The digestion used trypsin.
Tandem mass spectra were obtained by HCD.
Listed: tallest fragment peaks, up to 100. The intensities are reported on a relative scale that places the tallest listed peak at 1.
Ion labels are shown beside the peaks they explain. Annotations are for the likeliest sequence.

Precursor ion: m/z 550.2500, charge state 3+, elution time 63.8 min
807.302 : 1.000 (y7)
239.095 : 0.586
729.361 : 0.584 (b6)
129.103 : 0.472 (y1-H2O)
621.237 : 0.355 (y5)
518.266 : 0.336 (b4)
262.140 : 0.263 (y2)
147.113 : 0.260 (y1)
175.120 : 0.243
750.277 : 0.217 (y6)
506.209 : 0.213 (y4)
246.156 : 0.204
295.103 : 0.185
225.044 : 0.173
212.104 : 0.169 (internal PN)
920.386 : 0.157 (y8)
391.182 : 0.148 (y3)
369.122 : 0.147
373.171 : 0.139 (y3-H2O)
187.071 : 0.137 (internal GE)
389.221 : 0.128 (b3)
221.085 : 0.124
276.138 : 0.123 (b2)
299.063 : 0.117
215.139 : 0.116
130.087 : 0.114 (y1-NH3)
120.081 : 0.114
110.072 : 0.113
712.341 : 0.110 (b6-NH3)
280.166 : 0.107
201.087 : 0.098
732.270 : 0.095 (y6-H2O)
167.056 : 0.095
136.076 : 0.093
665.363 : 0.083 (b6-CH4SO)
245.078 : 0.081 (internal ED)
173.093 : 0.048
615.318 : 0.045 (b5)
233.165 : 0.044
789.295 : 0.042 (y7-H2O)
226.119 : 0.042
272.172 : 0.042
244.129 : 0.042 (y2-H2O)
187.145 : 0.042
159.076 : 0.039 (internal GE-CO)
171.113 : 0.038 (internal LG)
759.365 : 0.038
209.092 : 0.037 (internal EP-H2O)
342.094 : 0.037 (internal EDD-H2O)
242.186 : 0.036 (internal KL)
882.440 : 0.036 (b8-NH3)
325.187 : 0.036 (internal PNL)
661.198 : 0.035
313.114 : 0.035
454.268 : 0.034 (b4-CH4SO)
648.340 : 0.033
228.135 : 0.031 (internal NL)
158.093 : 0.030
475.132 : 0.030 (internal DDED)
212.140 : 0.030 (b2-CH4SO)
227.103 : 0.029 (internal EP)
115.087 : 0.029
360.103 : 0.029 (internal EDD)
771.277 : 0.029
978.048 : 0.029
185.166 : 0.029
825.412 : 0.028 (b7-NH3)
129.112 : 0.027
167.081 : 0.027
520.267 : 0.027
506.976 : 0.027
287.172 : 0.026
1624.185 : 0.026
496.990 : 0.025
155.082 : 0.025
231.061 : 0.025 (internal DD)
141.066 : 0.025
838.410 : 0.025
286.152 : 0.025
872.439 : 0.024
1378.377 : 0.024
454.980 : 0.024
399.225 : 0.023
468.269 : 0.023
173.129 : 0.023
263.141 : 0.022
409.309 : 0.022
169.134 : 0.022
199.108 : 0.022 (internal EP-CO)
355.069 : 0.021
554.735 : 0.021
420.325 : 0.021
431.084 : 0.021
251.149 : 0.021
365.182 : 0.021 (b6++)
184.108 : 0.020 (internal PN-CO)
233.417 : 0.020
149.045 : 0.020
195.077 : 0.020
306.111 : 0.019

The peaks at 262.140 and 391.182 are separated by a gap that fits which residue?
The two peaks differ by 129.042; this matches glutamate (E), residue mass 129.043.

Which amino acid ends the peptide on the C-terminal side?
K, lysine.

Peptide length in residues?
The peptide is 14 residues long.

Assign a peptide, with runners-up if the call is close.
* M(ox)KLEPNLGEDDEDK [confident]

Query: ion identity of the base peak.
m/z 807.302 is due to y7, that is, the last 7 residues (GEDDEDK), charge 1+.

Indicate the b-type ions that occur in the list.
b2, b3, b4, b5 and b6.

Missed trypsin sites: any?
The sequence shows 1: after K2.

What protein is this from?
Symplekin (SYMPK, Q92797), residues 360 to 373.